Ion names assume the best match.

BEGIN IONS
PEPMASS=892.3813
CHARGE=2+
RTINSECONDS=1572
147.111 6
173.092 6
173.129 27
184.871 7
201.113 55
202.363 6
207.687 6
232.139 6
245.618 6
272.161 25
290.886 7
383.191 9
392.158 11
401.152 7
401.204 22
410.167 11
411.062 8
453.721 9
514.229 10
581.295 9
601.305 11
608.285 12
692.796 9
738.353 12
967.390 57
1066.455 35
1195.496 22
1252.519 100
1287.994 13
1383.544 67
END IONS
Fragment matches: 147.111 = y1+ +K | 608.285 = y6+ | 967.390 = y9+ +DED | 1066.455 = y10+ +V | 1195.496 = y11+ +E | 1252.519 = y12+ +G | 272.161 = b3+ +SIA | 401.204 = b4+ +E | 383.191 = b4-H2O+ | 514.229 = b5-H2O+ | 173.129 = a2+
Likeliest peptide: SIAEMGEVDEDSESSAK
Conf.: very strong
Runners-up: none close
Theoretical neutral mass: 1782.7466 Da
Mass error: +0.8 ppm
Explained intensity: 55%
Bond coverage: 8 of 16
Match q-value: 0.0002
Measured neutral mass: 1782.748 Da
Order not fixed by the main ion series: S1-A3, D9-D11, S12-A16

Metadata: Sampled organism(s): Arabidopsis thaliana. Proteolysis: trypsin.